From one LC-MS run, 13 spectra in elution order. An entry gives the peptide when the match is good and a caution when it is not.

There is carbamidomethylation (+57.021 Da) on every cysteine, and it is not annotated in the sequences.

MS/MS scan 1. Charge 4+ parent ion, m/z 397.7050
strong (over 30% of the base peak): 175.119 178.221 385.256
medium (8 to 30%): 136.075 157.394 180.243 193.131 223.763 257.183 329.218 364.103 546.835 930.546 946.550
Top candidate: TK(gg)EDEKDDKPIR
Assignment confidence: 35%
Could also be: TKEDEKDDK(gg)PIR (prob. 25%); TKEDEK(gg)DDKPIR (prob. 25%)
Positional isomers that this scan does not fully resolve.
Observed mass: 1586.791 Da
Fragment annotation (best match): 175.119 (y1), 193.131 (y3 2+), 257.183 (y4 2+), 385.256 (y3)

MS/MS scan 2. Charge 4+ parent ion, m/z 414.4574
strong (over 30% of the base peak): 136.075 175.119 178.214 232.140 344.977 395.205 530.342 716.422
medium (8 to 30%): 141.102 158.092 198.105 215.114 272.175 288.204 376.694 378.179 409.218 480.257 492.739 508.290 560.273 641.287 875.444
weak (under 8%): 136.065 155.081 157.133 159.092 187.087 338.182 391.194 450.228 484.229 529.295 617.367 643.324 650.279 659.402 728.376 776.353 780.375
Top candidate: K(gg)TGNQHFGYLYGR
Assignment confidence: 99%
Molecular formula: C74H107N23O21
Monoisotopic mass: 1653.8012 Da
Matched intensity: 47%
Observed mass: 1653.800 Da
Residues whose order the peaks leave open: K1-Q5
Fragment annotation: 136.075 (immonium Y), 158.092 (y1-NH3), 175.119 (y1), 198.105 (y3 2+), 215.114 (y2-NH3), 232.140 (y2), 378.179 (y3-NH3), 395.205 (y3), 484.229 (b8-NH3 2+), 492.739 (b8 2+), 508.290 (y4), 643.324 (b5), 728.376 (y6), 780.375 (b6), 875.444 (y7)

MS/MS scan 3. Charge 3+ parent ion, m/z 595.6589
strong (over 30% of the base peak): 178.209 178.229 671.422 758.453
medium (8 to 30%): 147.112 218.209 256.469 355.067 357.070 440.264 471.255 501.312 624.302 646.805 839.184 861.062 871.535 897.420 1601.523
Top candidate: QATK(gg)DAGQISGLNVLR
Assignment confidence: 90%
Molecular formula: C74H129N25O26
Monoisotopic mass: 1783.9541 Da
Matched intensity: 36%
Observed mass: 1783.955 Da
Residues whose order the peaks leave open: Q1-Q8, G11-L12, N13-R16
Fragment annotation: 501.312 (y4), 671.422 (y6), 758.453 (y7), 871.535 (y8), 897.420 (b8-NH3)

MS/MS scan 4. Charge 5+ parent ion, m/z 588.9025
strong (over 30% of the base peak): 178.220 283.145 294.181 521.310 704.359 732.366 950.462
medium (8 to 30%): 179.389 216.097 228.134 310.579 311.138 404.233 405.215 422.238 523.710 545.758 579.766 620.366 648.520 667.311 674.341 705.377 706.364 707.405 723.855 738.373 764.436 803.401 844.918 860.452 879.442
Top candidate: EGVK(gg)TENNDHINLKVAGQDGSVVQFK
Assignment confidence: 70%
Could also be: EGVKTENNDHINLK(gg)VAGQDGSVVQFK (prob. 20%)
Positional isomers that this scan does not fully resolve.
Observed mass: 2939.476 Da
Fragment annotation (best match): 228.134 (VAG internal), 294.181 (y2), 405.215 (y3-NH3), 422.238 (y3), 521.310 (y4), 620.366 (y5), 667.311 (b11-H2O 2+), 707.405 (y6), 764.436 (y7), 844.918 (b14-H2O 2+), 879.442 (y8)

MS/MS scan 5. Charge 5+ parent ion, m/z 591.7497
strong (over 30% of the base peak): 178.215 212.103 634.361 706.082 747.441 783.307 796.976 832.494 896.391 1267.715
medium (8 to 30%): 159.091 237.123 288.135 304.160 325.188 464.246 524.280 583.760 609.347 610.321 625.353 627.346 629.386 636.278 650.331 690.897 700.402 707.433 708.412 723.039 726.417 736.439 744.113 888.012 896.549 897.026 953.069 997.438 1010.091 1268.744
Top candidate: VTIAQGGVLPNIQAVLLPKKTESHKAK(gg)
Assignment confidence: 70%
Could also be: VTIAQGGVLPNIQAVLLPKKTESHK(gg)AK (prob. 5%); VTIAQGGVLPNIQAVLLPKK(gg)TESHKAK (prob. 5%); VTIAQGGVLPNIQAVLLPK(gg)KTESHKAK (prob. 5%)
Positional isomers that this scan does not fully resolve.
Observed mass: 2953.712 Da
Fragment annotation (best match): 212.103 (PN internal), 325.188 (LPN internal), 524.280 (PNIQA internal), 610.321 (b7-NH3), 625.353 (y10-H2O 2+), 627.346 (b7), 634.361 (y10 2+), 690.897 (y11 2+), 706.082 (y18 3+), 708.412 (b8-H2O), 726.417 (b8), 747.441 (y12 2+), 796.976 (y13 2+), 832.494 (y14 2+), 888.012 (y15-NH3 2+), 953.069 (y16 2+), 1010.091 (y17 2+), 1267.715 (y10)

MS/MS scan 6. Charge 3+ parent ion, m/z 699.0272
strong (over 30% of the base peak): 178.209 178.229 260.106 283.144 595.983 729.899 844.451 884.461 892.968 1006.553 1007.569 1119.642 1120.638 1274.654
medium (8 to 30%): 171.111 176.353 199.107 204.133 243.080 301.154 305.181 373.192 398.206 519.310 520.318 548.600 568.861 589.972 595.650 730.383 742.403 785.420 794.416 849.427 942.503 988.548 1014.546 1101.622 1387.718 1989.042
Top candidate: YFPTQALNFAFKDK(gg)YK
Assignment confidence: 35%
Could also be: YFPTQALNFAFKDKYK(gg) (prob. 35%); YFPTQALNFAFK(gg)DKYK (prob. 15%)
Positional isomers that this scan does not fully resolve.
Observed mass: 2094.060 Da
Fragment annotation (best match): 283.144 (a2), 398.206 (PTQA internal), 595.650 (y14 3+), 595.983 (y14 3+ M+1), 729.899 (y11 2+), 785.420 (y12-NH3 2+), 844.451 (y13 2+), 884.461 (b14-H2O 2+), 892.968 (y14 2+), 942.503 (y6), 1274.654 (y9), 1387.718 (y10)

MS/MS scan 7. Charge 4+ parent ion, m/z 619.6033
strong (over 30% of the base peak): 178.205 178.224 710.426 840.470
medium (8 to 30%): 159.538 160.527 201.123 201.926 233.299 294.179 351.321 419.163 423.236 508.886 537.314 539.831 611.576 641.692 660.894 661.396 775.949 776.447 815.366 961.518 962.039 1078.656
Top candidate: QLAQIK(gg)EMVELPLRHPALFK
Assignment confidence: 90%
Molecular formula: C113H187N31O29S
Monoisotopic mass: 2474.3832 Da
Matched intensity: 38%
Observed mass: 2474.384 Da
Residues whose order the peaks leave open: Q1-K6, E10-L11, P12-L18, F19-K20
Fragment annotation: 294.179 (y2), 423.236 (b4-H2O), 539.831 (y9 2+), 660.894 (y11 2+), 710.426 (y12 2+), 775.949 (y13 2+), 776.447 (y13 2+ M+1), 840.470 (y14 2+), 1078.656 (y9)

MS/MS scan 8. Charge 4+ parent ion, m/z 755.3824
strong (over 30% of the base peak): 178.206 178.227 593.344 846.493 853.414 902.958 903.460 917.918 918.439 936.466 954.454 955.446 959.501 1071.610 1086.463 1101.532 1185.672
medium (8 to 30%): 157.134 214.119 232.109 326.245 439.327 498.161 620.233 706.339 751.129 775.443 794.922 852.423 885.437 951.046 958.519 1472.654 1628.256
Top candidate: KIGDEYFTFITDCKDPK(gg)ACTILLR
Assignment confidence: 90%
Molecular formula: C134H212N34O41S2
Monoisotopic mass: 3017.4991 Da
Matched intensity: 51%
Observed mass: 3017.500 Da
Residues whose order the peaks leave open: K1-Y6, C13-D15, P16-K17, C19-R24
Fragment annotation: 593.344 (y9 2+), 706.339 (b6), 751.129 (p-NH3 4+), 775.443 (y6), 794.922 (y12 2+), 846.493 (y7), 852.423 (y13 2+), 853.414 (b7), 902.958 (y14 2+), 903.460 (y14 2+ M+1), 954.454 (b8), 959.501 (y15 2+), 1071.610 (y8-NH3), 1101.532 (b9), 1185.672 (y9)

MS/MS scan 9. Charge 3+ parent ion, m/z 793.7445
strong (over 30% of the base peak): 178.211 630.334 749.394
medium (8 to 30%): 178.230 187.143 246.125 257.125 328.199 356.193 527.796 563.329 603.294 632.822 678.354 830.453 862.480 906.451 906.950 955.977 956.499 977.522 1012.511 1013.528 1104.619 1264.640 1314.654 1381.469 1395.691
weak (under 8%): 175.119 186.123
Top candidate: AANVLVSESLMCK(gg)IADFGLAR
Assignment confidence: 99%
Molecular formula: C102H171N29O32S2
Monoisotopic mass: 2378.2086 Da
Matched intensity: 48%
Observed mass: 2378.212 Da
Residues whose order the peaks leave open: A1-N3, S7-L10, F17-A20
Fragment annotation: 175.119 (y1), 257.125 (b3), 328.199 (a4), 356.193 (b4), 563.329 (y5), 632.822 (y10 2+), 678.354 (y6), 749.394 (y7), 862.480 (y8), 906.451 (y15 2+), 906.950 (y15 2+ M+1), 955.977 (y16 2+), 1012.511 (y17 2+), 1104.619 (y9), 1264.640 (y10), 1395.691 (y11)

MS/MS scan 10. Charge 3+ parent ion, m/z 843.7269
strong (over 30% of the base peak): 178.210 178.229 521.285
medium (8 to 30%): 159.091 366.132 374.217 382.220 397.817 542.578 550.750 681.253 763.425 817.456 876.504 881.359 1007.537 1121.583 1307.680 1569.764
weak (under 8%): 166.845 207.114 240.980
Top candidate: QGFSYDYVFDWNMLK(gg)FGAAR
Assignment confidence: 90%
Molecular formula: C118H161N29O32S
Monoisotopic mass: 2528.1583 Da
Matched intensity: 51%
Observed mass: 2528.159 Da
Residues whose order the peaks leave open: Q1-V8, F9-D10, G17-R20
Fragment annotation: 159.091 (immonium W), 366.132 (SYD internal), 374.217 (y4), 382.220 (y6 2+), 521.285 (y5), 681.253 (b6-NH3), 763.425 (y6), 876.504 (y7), 1007.537 (y8), 1121.583 (y9), 1307.680 (y10), 1569.764 (y12)

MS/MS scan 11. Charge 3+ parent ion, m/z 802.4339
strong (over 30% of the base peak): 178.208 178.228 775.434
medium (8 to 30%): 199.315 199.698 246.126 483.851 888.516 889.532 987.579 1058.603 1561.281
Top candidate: CLGFSDK(gg)QIALAVLSTELAVR
Assignment confidence: 60%
Could also be: something else (prob. 40%)
Observed mass: 2404.280 Da
Fragment annotation: 246.126 (a2), 775.434 (y7), 888.516 (y8), 987.579 (y9), 1058.603 (y10)

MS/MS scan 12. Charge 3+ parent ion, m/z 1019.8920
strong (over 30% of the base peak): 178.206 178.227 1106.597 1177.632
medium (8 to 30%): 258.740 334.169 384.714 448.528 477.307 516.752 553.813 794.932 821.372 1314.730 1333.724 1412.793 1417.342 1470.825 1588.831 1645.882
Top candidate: LPFK(gg)ATTPVIMVGPGTGVAPFIGFIQER
Assignment confidence: 60%
Could also be: something else (prob. 40%)
Observed mass: 3056.654 Da
Fragment annotation: 553.813 (y9 2+), 794.932 (y15 2+), 1106.597 (y9), 1177.632 (y10), 1333.724 (y12), 1412.793 (b12), 1588.831 (y15), 1645.882 (y16)

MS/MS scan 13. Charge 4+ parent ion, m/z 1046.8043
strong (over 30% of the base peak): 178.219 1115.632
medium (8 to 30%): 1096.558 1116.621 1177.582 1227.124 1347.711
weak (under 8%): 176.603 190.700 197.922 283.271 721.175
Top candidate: GFK(gg)DQIYDIFQKLNSNTQVVLLSATMPSDVLEVTKK
Assignment confidence: 35%
Could also be: GFKDQIYDIFQK(gg)LNSNTQVVLLSATMPSDVLEVTKK (prob. 20%); something else (prob. 45%)
Positional isomers that this scan does not fully resolve.
Observed mass: 4183.188 Da
Fragment annotation (best match): 1115.632 (y10), 1177.582 (b19 2+), 1227.124 (b20 2+), 1347.711 (y12)

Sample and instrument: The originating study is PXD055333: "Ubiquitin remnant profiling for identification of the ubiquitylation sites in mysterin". Organism: Homo sapiens. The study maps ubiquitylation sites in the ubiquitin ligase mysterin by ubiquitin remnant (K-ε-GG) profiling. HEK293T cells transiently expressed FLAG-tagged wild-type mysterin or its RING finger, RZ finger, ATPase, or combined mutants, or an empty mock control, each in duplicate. The sample: strain: HEK293T; material: cells; genotype: mysterin RZ finger mutant (H4509A) overexpression; extract: K-ε-GG ubiquitin remnant peptide enrichment. Proteolysis was carried out with trypsin. MS instrument: Orbitrap Fusion Lumos | fragmentation: HCD.